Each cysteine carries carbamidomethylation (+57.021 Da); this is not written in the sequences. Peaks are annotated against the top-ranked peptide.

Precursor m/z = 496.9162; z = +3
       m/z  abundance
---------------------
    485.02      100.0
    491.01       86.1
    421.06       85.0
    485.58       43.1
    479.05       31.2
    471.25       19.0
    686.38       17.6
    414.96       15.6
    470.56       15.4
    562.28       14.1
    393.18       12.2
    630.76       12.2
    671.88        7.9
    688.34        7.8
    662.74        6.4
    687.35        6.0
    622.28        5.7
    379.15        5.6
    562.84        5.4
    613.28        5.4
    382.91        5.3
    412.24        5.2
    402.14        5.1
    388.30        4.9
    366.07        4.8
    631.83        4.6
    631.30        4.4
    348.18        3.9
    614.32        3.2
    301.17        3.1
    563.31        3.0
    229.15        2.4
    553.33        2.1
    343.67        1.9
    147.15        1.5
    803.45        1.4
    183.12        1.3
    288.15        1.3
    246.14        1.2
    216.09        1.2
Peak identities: y1 +K 147.15, y2 +V 246.14, y4 +PQ 471.25, y6 +SQ 686.38, y7(2+) +H 412.24, y9(2+) +HY 562.28, y10(2+) +H 630.76, y10(3+) 421.06, y11(2+) +D 688.34, b3 +LDH 366.07, b6 +HYH 803.45, b6(2+) 402.14, b11(2+) 671.88, y9-18(2+) 553.33, b3-18 348.18, b6-18(2+) 393.18, b10-18(2+) 613.28, parent-18(3+) 491.01, y6 M+1 687.35
Candidate: LDHHYHSQPQVK, very high, 99%
Mods: none
Molecular formula: C66H97N21O19
Bonds covered: 8 of 11
Observed mass: 1487.727 Da

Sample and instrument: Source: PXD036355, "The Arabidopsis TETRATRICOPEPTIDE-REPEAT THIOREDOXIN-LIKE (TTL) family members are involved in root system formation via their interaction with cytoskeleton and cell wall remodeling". The analysed material came from Arabidopsis thaliana. Sample conditions: material: seedlings (2-week-old); extract: anti-GFP immunoprecipitate. Cleavage enzyme: trypsin. The experiment used Orbitrap Fusion as its mass spectrometer. MS2 resolution: low (0.5 m/z tolerance).